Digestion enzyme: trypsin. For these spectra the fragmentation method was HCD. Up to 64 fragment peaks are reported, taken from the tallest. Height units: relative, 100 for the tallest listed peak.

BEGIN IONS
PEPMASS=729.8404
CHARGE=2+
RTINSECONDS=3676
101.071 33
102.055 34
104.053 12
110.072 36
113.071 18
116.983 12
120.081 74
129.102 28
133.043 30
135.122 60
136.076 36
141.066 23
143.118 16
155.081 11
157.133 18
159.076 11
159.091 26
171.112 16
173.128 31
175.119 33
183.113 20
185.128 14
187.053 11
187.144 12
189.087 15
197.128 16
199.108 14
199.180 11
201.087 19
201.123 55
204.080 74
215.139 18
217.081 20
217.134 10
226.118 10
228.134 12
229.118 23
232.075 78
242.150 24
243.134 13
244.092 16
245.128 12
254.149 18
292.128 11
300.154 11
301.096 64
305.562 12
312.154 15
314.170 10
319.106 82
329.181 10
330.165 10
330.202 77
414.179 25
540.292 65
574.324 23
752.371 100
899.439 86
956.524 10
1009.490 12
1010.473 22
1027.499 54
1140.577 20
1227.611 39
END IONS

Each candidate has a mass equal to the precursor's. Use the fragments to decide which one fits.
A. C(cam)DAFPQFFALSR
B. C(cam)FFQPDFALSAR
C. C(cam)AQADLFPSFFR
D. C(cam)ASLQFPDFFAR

C(cam)ASLQFPDFFAR, listed as D. Matched ions (b and y): 1 for A, 1 for B, 3 for C and 9 for D.

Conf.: 0.90
Identified fragments: y1 175.119, y4 540.292, y6 752.371, y7 899.439, y8 1027.499, y9 1140.577, y10 1227.611, b2 232.075, b3 319.106, y8-H2O 1009.490, y8-NH3 1010.473, b3-H2O 301.096, b4-H2O 414.179, a1 133.043, a2 204.080, internal-AS-H2O 141.066, internal-AS 159.076, internal-SL-CO 173.128, internal-SL-H2O 183.113, internal-SL 201.123, internal-FP-CO 217.134, internal-LQ 242.150, internal-FP 245.128, internal-SLQ 329.181, imm(Q) 101.071, imm(F) 120.081